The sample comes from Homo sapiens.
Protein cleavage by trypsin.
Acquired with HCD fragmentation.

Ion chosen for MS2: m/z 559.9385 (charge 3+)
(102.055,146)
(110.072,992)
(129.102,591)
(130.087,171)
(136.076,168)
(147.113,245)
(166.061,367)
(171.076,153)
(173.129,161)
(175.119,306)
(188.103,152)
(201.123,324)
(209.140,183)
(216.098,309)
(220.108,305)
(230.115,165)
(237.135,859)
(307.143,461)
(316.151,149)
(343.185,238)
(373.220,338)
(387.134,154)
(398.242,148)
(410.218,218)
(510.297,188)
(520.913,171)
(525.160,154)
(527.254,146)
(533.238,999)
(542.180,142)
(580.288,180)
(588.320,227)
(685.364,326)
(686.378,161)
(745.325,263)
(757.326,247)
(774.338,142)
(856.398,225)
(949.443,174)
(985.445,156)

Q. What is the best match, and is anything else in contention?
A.
1) VHTQNLEVSHPEC[+57.0215]K: very strong

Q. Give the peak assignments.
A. 102.055 = imm E; 110.072 = imm H; 129.102 = y1-H2O; 130.087 = y1-NH3; 147.113 = y1; 209.140 = a2; 230.115 = int(TQ); 237.135 = b2; 307.143 = y2; 316.151 = int(EVS); 387.134 = int(PEC[+57.0215]); 533.238 = y4; 580.288 = b5; 757.326 = y6; 856.398 = y7; 985.445 = y8

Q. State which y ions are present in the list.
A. y1, y2, y4, y6, y7 and y8.